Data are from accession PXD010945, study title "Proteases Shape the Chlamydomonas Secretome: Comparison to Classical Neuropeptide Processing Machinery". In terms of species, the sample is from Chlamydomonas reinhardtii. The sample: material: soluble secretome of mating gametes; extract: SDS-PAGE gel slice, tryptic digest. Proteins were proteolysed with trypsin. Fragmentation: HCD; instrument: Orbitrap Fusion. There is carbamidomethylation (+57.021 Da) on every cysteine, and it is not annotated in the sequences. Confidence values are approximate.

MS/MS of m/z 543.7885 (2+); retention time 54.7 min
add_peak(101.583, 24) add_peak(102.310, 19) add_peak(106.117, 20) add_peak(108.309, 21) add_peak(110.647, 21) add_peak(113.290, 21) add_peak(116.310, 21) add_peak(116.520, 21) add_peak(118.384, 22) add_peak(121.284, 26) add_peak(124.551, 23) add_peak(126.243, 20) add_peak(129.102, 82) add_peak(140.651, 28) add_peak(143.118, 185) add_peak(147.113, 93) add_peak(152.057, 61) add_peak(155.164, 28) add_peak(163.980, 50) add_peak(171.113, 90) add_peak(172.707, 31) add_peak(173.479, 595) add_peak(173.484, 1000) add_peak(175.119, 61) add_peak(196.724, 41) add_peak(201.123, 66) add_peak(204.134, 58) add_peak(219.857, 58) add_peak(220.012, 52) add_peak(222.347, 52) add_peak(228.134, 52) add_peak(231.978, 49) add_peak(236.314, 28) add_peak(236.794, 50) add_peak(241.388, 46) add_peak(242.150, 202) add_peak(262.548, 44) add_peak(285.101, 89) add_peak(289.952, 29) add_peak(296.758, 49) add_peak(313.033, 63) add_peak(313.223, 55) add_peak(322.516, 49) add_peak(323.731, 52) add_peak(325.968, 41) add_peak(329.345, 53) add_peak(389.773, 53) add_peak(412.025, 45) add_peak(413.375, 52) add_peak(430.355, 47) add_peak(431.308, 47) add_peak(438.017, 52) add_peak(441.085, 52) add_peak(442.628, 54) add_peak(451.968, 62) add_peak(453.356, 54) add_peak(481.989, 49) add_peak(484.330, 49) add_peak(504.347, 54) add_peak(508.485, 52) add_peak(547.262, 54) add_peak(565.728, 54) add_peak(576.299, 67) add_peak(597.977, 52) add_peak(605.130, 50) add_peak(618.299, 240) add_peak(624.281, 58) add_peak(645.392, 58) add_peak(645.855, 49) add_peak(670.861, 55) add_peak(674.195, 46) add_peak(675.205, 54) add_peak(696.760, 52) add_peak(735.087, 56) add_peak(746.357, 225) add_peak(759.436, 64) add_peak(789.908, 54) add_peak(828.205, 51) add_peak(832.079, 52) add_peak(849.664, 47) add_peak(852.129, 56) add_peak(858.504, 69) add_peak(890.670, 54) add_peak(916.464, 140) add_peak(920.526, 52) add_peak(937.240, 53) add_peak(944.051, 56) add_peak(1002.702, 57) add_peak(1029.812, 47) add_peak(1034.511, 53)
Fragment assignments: 143.118 = a(2)+, 171.113 = b(2)+, 175.119 = y(1)+, 242.150 = b(3)+, 547.262 = y(4)+, 618.299 = y(5)+, 746.357 = y(6)+, 916.464 = y(8)+
Proposed peptide: AVAVQAEGWR
How sure: 0.99
Other possibilities: -
Modified residues: none
Molecular formula: C48H75N15O14
Theoretical neutral mass: 1085.5618 Da
Share of listed intensity explained: 18%
Bonds covered: 6 of 9
Observed mass: 1085.562 Da
Order not fixed by the main ion series: A1-V2, E7-W9